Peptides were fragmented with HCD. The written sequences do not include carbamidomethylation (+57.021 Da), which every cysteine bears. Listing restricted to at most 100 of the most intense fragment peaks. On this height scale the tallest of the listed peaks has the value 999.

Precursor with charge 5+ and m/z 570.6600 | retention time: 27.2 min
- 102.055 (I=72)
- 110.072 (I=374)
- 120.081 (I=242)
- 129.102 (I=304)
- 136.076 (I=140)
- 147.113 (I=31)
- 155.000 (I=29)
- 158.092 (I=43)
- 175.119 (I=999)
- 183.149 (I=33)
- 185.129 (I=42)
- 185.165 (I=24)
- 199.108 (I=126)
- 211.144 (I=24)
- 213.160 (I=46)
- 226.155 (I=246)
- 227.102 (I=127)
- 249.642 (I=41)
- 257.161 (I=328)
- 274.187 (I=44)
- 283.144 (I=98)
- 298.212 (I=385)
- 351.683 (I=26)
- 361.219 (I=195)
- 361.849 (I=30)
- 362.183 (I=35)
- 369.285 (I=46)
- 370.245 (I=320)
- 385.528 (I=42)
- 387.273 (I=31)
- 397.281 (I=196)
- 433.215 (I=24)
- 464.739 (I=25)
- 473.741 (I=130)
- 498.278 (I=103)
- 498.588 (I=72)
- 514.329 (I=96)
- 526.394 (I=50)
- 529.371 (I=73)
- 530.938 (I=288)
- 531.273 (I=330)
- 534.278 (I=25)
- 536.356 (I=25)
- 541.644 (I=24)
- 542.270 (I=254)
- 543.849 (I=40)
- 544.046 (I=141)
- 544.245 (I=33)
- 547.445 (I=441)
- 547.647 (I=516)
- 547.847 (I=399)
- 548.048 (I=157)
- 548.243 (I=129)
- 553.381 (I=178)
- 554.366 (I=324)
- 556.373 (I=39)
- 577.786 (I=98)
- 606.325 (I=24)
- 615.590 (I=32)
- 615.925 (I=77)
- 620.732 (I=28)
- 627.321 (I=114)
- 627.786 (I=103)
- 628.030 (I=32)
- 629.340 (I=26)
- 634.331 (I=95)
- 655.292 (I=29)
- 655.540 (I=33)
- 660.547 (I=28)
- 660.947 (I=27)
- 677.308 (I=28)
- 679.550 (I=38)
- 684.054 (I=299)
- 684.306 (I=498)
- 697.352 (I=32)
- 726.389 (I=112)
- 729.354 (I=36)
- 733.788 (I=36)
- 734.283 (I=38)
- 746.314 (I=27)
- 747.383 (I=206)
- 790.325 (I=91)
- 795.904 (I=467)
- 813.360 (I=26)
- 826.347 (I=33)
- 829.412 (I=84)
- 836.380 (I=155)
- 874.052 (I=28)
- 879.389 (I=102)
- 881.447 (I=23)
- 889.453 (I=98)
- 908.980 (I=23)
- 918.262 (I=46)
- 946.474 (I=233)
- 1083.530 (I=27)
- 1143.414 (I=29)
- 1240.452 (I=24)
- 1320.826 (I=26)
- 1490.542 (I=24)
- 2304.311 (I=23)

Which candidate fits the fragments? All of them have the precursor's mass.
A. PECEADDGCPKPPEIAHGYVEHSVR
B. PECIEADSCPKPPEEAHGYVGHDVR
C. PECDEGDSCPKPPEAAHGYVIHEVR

A: PECEADDGCPKPPEIAHGYVEHSVR.

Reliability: firm
Matched peaks: 175.119 (y1) | 795.904 (y14 2+) | 110.072 (imm(H)) | 531.273 (y14 3+ iso1) | 257.161 (y2-NH3) | 530.938 (y14 3+) | 542.270 (y9 2+) | 946.474 (y8) | 747.383 (y13 2+) | 361.219 (y3) | 136.076 (imm(Y)) | 473.741 (y8 2+) | 227.102 (b2) | 199.108 (a2) | 627.321 (y5) | 726.389 (y6) | 498.278 (y4) | 577.786 (y10 2+) | 889.453 (y7) | 634.331 (y11 2+) | 102.055 (imm(E)) | 498.588 (y13 3+) | 274.187 (y2) | 158.092 (y1-NH3) | 385.528 (y10 3+) | 249.642 (y4 2+) | 362.183 (y9 3+ iso1) | 361.849 (y9 3+) | 1083.530 (y9) | 464.739 (y8-H2O 2+)